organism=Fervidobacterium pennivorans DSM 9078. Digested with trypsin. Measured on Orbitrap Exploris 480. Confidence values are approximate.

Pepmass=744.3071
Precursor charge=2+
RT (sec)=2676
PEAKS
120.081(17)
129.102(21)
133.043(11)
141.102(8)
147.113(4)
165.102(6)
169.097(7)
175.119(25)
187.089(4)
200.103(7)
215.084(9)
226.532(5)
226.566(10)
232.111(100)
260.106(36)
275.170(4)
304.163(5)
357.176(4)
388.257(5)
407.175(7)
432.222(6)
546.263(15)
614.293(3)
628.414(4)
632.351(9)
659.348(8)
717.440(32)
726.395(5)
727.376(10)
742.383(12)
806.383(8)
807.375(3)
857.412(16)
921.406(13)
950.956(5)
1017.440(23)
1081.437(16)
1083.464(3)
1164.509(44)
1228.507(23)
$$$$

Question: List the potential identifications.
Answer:
#1 C[Carbamidomethyl]VFC[Carbamidomethyl]DM[Oxidation]INQER (very high, 99%)

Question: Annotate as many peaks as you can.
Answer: [(175.12, "y1+"), (304.16, "y2+"), (432.22, "y3+"), (546.26, "y4+"), (659.35, "y5+"), (806.38, "y6+"), (921.41, "y7+"), (1081.44, "y8+"), (1228.51, "y9+"), (260.11, "b2+"), (407.18, "b3+"), (742.38, "y6-CH4SO+"), (857.41, "y7-CH4SO+"), (1017.44, "y8-CH4SO+"), (1164.51, "y9-CH4SO+"), (133.04, "a1+"), (232.11, "a2+"), (120.08, "Imm-F")]

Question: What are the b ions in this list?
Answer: b2 and b3.

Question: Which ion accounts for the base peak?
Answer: That's a2+ at m/z 232.111, in other words the first 2 residues (CV), charge 1+, minus CO.